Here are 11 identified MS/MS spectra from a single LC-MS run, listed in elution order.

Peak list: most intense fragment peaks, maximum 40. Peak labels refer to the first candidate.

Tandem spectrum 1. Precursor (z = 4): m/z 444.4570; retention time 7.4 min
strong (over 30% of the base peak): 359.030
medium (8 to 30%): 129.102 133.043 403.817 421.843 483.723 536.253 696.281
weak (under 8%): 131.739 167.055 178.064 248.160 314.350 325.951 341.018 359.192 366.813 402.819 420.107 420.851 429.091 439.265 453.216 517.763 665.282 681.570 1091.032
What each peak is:
m/z 248.160: y2
m/z 536.253: y4
m/z 696.281: y5
m/z 483.723: b8(2+)
m/z 129.102: y1-H2O
m/z 359.192: y3-NH3
m/z 133.043: C(cam) immonium
Putative peptide: IC[Carbamidomethyl]KHPESNLC[Carbamidomethyl]C[Carbamidomethyl]QTK
Probability correct: 0.90
Modifications: carbamidomethylation on C2, carbamidomethylation on C10 and carbamidomethylation on C11 | Formula: C71H119N23O24S3 | Mass error: +1.6 ppm | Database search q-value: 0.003 | Neutral mass: 1773.799 Da | Order not shown by the fragments: I1-N8, C11-Q12, T13-K14

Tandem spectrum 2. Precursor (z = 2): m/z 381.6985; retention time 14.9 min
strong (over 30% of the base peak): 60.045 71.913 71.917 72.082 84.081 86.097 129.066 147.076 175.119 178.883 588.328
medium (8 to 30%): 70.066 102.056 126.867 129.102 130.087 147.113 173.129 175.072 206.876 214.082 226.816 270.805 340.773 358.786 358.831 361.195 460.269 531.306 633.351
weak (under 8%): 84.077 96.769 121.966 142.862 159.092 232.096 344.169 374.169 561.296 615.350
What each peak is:
m/z 175.119: y1
m/z 460.269: y3
m/z 531.306: y4
m/z 588.328: y5
m/z 175.072: b2
m/z 232.096: b3
m/z 214.082: b3-H2O
m/z 60.045: a1
m/z 147.076: a2
m/z 72.082: V immonium
m/z 159.092: W immonium
Putative peptide: SSGAVWR
Probability correct: 0.98
Modifications: none | Formula: C33H51N11O10 | Mass error: +0.5 ppm | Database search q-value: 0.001 | Source protein: Zinc-alpha-2-glycoprotein (Azgp1, Q63678) | Position in protein: 125-131 | Neutral mass: 761.382 Da | Order not shown by the fragments: V5-W6

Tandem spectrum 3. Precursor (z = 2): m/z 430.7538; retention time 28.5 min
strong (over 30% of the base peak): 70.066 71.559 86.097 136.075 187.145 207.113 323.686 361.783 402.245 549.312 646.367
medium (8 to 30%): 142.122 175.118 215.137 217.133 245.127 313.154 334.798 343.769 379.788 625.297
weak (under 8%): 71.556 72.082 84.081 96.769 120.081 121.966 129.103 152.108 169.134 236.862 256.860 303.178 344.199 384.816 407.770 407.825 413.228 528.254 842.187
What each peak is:
m/z 175.118: y1
m/z 303.178: y2
m/z 402.245: y3
m/z 549.312: y4
m/z 646.367: y5
m/z 323.686: y5(2+)
m/z 215.137: b2
m/z 187.145: a2
m/z 217.133: int. PF-CO
m/z 245.127: int. PF
m/z 70.066: P immonium
m/z 72.082: V immonium
m/z 86.097: L/I immonium
m/z 120.081: F immonium
Putative peptide: LTPFVQR
Probability correct: 0.98
Modifications: none | Formula: C40H65N11O10 | Mass error: +1.7 ppm | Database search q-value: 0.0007 | Source protein: Apolipoprotein A-II (Apoa2, P04638) | Position in protein: 72-78 | Neutral mass: 859.493 Da | Order not shown by the fragments: L1-T2

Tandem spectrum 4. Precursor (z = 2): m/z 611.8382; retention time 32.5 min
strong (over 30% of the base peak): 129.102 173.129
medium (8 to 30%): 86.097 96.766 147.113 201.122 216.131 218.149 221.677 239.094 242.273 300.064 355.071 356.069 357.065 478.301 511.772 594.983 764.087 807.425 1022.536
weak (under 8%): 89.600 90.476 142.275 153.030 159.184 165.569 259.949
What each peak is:
m/z 147.113: y1
m/z 218.149: y2
m/z 478.301: y4
m/z 807.425: y7
m/z 1022.536: y9
m/z 511.772: y9(2+)
m/z 201.122: b2
m/z 129.102: y1-H2O
m/z 173.129: a2
m/z 216.131: int. SK
m/z 86.097: L/I immonium
Putative peptide: TVSKVDDFLAK
Probability correct: 0.99
Modifications: none | Formula: C55H91N13O18 | Mass error: +1.1 ppm | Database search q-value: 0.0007 | Neutral mass: 1221.662 Da | Order not shown by the fragments: T1-V2, S3-K4, V5-D7, F8-L9

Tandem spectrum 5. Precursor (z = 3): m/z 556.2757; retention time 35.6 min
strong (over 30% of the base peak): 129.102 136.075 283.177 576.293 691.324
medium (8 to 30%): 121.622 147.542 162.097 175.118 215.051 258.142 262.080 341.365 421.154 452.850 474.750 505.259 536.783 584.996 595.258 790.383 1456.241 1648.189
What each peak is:
m/z 175.118: y1
m/z 505.259: y5
m/z 576.293: y6
m/z 691.324: y7
m/z 790.383: y8
m/z 536.783: y11(2+)
m/z 595.258: b5
m/z 421.154: b3-H2O
m/z 283.177: int. PGK
Putative peptide: DWHGVPGKVDAAMAGR
Probability correct: 0.90
Modifications: none | Formula: C72H111N23O21S | Mass error: +0.4 ppm | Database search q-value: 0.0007 | Source protein: Aa1018 (Vtn, Q7TQ11) | Position in protein: 348-363 | Neutral mass: 1665.805 Da | Order not shown by the fragments: D1-V5, P6-K8, A12-G15

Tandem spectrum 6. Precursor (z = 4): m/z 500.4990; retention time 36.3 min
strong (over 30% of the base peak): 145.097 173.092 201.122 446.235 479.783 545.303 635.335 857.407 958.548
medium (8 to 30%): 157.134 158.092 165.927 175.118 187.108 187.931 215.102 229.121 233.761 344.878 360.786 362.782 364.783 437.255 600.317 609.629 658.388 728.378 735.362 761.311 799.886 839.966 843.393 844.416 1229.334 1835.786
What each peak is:
m/z 175.118: y1
m/z 437.255: y3
m/z 600.317: y4
m/z 728.378: y6
m/z 843.393: y7
m/z 735.362: y12(2+)
m/z 799.886: y13(2+)
m/z 857.407: y14(2+)
m/z 609.629: y15(3+)
m/z 173.092: b2
m/z 158.092: y1-NH3
m/z 145.097: a2
Putative peptide: TAIDEGYRHIDGAYVYR
Probability correct: 0.99
Modifications: none | Formula: C89H131N25O28 | Mass error: +3.7 ppm | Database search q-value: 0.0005 | Source protein: Aldo-keto reductase family 1 member D1 (Akr1d1, P31210) | Position in protein: 42-58 | Neutral mass: 1997.967 Da | Order not shown by the fragments: T1-A2, G6-I10, G12-A13, V15-Y16

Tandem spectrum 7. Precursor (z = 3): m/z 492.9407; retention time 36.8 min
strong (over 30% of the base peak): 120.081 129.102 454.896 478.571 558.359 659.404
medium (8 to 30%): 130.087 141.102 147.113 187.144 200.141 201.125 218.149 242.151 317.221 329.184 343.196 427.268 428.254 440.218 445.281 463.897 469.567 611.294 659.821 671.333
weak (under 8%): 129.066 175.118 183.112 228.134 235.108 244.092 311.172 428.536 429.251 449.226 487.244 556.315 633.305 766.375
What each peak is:
m/z 147.113: y1
m/z 218.149: y2
m/z 317.221: y3
m/z 445.281: y4
m/z 558.359: y5
m/z 659.404: y6
m/z 200.141: b2
m/z 329.184: b3
m/z 428.254: b4
m/z 556.315: b6
m/z 671.333: b7
m/z 129.102: y1-H2O
m/z 130.087: y1-NH3
m/z 201.125: y2-NH3
m/z 427.268: y4-H2O
m/z 183.112: b2-NH3
m/z 311.172: b3-H2O
m/z 129.066: int. GA
m/z 228.134: int. QV
m/z 242.151: int. IQ
m/z 120.081: F immonium
Putative peptide: AKEVGADFTIQVAK
Probability correct: 0.99
Modifications: none | Formula: C66H109N17O21 | Mass error: +1.3 ppm | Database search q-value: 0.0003 | Neutral mass: 1475.800 Da | Order not shown by the fragments: A1-K2, G5-A6

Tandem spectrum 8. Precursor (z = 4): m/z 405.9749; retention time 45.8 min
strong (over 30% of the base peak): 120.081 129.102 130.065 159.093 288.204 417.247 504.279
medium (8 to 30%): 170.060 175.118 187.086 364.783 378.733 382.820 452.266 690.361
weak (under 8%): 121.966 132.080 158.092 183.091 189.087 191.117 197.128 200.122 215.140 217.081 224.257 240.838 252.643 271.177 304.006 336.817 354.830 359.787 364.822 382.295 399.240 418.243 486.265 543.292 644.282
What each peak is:
m/z 175.118: y1
m/z 288.204: y2
m/z 417.247: y3
m/z 504.279: y4
m/z 252.643: y4(2+)
m/z 690.361: y5
m/z 158.092: y1-NH3
m/z 271.177: y2-NH3
m/z 399.240: y3-H2O
m/z 200.122: y3-H2O(2+)
m/z 486.265: y4-H2O
m/z 189.087: int. SE-CO
m/z 217.081: int. SE
m/z 120.081: F immonium
m/z 159.093: W immonium
Putative peptide: LKDKEVAFWSELR
Probability correct: 0.90
Modifications: none | Formula: C75H117N19O21 | Mass error: +2.1 ppm | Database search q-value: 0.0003 | Source protein: Carboxylesterase 1D (Ces1d, P16303) | Position in protein: 537-549 | Neutral mass: 1619.870 Da | Order not shown by the fragments: L1-F8

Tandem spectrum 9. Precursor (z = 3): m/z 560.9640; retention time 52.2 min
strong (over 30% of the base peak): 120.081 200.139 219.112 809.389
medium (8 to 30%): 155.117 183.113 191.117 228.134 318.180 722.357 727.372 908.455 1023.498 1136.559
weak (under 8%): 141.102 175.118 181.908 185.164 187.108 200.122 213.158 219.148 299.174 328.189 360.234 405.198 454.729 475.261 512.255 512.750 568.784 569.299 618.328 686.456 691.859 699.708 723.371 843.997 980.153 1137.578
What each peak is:
m/z 360.234: y3
m/z 722.357: y7
m/z 809.389: y8
m/z 405.198: y8(2+)
m/z 908.455: y9
m/z 454.729: y9(2+)
m/z 1023.498: y10
m/z 512.255: y10(2+)
m/z 1136.559: y11
m/z 568.784: y11(2+)
m/z 618.328: y12(2+)
m/z 691.859: y13(2+)
m/z 727.372: y14(2+)
m/z 228.134: b2
m/z 299.174: b3
m/z 200.139: a2
m/z 185.164: int. VI-CO
m/z 187.108: int. VS
m/z 191.117: int. AF-CO
m/z 213.158: int. VI
m/z 219.112: int. AF
m/z 318.180: int. AFV
m/z 120.081: F immonium
Putative peptide: NIAFVIDVSGSMSGRK
Probability correct: 0.99
Modifications: none | Formula: C72H121N21O23S | Mass error: +2.2 ppm | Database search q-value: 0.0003 | Source protein: Inter-alpha-trypsin inhibitor heavy chain H3 (Itih3, Q63416) | Position in protein: 284-299 | Neutral mass: 1679.870 Da | Order not shown by the fragments: N1-I2, G10-S13, G14-K16

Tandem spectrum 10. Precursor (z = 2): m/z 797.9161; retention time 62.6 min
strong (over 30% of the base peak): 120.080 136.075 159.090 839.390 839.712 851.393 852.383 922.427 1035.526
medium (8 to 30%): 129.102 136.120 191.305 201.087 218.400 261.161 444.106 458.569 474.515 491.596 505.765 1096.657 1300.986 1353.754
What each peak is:
m/z 851.393: y8
m/z 922.427: y9
m/z 1035.526: y10
m/z 261.161: b2
m/z 120.080: F immonium
m/z 159.090: W immonium
Putative peptide: IFWLLAGSDSQTTR
Probability correct: 0.90
Modifications: none | Formula: C72H111N19O22 | Mass error: +1.6 ppm | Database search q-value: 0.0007 | Source protein: Threonine synthase-like 2 (Thnsl2, Q5M7T9) | Position in protein: 325-338 | Neutral mass: 1593.818 Da | Order not shown by the fragments: I1-F2, W3-L4, G7-R14

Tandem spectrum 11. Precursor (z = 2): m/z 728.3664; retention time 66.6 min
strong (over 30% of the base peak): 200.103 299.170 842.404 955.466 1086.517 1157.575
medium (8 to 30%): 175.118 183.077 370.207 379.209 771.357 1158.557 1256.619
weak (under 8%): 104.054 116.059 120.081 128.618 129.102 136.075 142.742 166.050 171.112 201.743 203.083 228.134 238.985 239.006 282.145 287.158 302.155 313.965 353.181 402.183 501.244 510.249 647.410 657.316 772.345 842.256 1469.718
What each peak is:
m/z 175.118: y1
m/z 1086.517: y10
m/z 1256.619: y12
m/z 200.103: b2
m/z 370.207: b4
m/z 771.357: b8
m/z 842.404: b9
m/z 183.077: b2-NH3
m/z 353.181: b4-NH3
m/z 171.112: int. GL
m/z 299.170: int. QGL
Putative peptide: AQGLSGQEAEGPRR
Probability correct: 0.90
Modifications: none | Formula: C58H98N22O22 | Mass error: -3.0 ppm | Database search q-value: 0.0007 | Source protein: Protein bassoon (Bsn, O88778) | Position in protein: 111-124 | Neutral mass: 1454.718 Da | Order not shown by the fragments: A1-Q2, G3-L4, S5-E8, E10-R13

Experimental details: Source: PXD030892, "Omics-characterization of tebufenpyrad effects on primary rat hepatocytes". Sampled organism(s): Rattus norvegicus. Sample conditions: treatment: vehicle (DMSO); dose: 0 µM (1% DMSO); time: 24 h. Enzyme: trypsin. The instrument was Q Exactive.